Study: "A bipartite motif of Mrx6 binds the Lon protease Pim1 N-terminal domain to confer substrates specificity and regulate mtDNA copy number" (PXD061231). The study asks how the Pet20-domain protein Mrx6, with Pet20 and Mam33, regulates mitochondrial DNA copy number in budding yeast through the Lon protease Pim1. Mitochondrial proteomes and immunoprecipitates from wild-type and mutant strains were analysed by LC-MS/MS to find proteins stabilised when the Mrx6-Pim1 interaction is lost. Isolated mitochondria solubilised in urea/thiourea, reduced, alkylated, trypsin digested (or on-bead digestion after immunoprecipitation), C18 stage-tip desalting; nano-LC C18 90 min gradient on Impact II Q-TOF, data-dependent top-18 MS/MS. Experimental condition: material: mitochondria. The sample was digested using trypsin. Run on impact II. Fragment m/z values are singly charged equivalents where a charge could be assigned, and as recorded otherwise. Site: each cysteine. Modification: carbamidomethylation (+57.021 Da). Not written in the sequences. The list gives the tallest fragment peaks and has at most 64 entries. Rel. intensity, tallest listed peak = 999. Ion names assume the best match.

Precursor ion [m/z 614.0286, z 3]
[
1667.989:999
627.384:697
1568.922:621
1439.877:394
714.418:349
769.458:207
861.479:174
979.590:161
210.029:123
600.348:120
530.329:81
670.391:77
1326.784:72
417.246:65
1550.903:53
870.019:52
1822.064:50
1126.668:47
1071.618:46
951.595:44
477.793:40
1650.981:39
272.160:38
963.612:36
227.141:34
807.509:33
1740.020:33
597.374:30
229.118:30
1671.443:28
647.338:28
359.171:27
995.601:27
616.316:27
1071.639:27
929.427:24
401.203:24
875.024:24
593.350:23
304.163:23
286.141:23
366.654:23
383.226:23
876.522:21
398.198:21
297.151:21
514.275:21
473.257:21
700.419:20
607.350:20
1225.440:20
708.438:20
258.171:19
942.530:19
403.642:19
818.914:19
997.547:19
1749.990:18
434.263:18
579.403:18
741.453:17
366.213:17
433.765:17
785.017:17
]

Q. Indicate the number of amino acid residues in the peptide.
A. Its length is 16 residues.

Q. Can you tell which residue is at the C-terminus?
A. R (arginine).

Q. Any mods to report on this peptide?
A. The answer is no.

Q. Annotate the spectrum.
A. y2 304.163, y3 417.246, y4 530.329, y5 627.384, y6 714.418, y7 861.479, y9 1071.618, y11 1326.784, y12 1439.877, y13 1568.922, y14 1667.989, y15^2+ 870.019, b3 272.160, b4 401.203, b6 670.391, b7 769.458, b8^2+ 433.765, b9 979.590, b10 1126.668, b11^2+ 607.350, y13-H2O 1550.903, y14-NH3 1650.981, a9 951.595, VE internal 229.118, b8^2+ isotope 434.263

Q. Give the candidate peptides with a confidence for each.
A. TAVEIRVPLFSPLIER 0.99

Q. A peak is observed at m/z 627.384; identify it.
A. The signal at m/z 627.384 is annotated y5: the last 5 residues (PLIER), charge 1+.

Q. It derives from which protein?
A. Large ribosomal subunit protein bL19m (IMG1, P25626), residues 117 to 132.

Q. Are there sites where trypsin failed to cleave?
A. It contains 1, located after R6.